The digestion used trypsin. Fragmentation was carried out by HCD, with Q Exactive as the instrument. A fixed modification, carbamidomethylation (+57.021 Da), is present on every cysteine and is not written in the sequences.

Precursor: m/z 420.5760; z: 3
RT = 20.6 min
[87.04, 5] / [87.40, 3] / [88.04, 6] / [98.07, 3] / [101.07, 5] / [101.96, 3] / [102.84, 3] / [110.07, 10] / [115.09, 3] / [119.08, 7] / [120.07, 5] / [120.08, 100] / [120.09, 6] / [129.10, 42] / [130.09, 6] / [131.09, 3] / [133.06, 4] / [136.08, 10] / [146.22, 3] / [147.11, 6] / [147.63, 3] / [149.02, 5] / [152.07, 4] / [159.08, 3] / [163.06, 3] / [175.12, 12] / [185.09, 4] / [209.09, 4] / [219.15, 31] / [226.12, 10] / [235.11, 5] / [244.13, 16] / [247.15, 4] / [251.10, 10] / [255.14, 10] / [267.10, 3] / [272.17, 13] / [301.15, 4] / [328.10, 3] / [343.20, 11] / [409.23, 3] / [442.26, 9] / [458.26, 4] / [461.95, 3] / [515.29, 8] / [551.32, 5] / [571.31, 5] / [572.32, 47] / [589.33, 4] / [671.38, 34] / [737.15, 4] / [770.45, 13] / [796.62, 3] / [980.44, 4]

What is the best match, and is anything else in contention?
FVDKVVGGSVPR
Probability: 99%

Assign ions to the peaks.
| m/z | ion |
|---|---|
| 88.04 | D immonium |
| 120.08 | F immonium |
| 175.12 | y1 |
| 219.15 | a2 |
| 244.13 | int. DK |
| 247.15 | b2 |
| 255.14 | y2-NH3 |
| 272.17 | y2 |
| 301.15 | int. VGGS |
| 343.20 | int. VDK |
| 442.26 | int. VDKV |
| 515.29 | y5 |
| 571.31 | b5-H2O |
| 572.32 | y6 |
| 589.33 | b5 |
| 671.38 | y7 |
| 770.45 | y8 |

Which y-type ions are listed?
y1, y2, y5, y6, y7 and y8.

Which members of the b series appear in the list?
b2 and b5.

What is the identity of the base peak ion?
The peak at m/z 120.08 comes from F immonium, that is, the immonium ion of phenylalanine.

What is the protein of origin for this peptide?
Elongation factor G (fusA, E6MJ20, Pseudoramibacter alactolyticus), residues 520 to 531.